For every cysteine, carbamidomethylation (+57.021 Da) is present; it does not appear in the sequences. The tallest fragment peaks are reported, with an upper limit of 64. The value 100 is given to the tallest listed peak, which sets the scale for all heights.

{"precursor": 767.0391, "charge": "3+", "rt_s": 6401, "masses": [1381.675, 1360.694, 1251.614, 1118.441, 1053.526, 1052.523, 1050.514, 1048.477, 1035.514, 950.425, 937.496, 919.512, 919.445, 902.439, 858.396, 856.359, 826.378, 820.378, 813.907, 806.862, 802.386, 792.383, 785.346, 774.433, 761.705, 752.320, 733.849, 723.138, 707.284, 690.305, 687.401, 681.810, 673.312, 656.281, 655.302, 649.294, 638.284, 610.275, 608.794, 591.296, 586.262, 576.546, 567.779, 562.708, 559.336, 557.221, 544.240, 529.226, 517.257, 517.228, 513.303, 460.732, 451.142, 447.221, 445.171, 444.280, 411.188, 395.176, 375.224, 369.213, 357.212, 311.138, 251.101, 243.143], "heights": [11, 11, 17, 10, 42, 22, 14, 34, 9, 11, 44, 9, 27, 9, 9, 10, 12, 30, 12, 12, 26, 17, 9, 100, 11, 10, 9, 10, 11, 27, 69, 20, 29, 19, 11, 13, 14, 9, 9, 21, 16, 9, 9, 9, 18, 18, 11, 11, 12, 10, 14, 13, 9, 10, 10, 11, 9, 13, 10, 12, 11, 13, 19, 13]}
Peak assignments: 375.224 y3, 559.336 y5, 687.401 y7, 774.433 y8, 937.496 y9, 1052.523 y10, 1251.614 y12, 813.907 y15++, 673.312 b7, 820.378 b8, 919.445 b9, 1048.477 b10, 357.212 y3-H2O, 460.732 y9-NH3++, 557.221 b6-NH3, 655.302 b7-H2O, 656.281 b7-NH3, 792.383 a8, 251.101 internal-YS, 447.221 internal-FVEA
Peptide: VGSSENVFVEAQDYSGAAIEVK
Probability: 0.90
Not ruled out: none in contention
Mods: none; Theoretical neutral mass: 2298.1016 Da; Bond coverage: 10 of 21

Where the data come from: Protease: trypsin. The spectra were recorded on timsTOF Pro.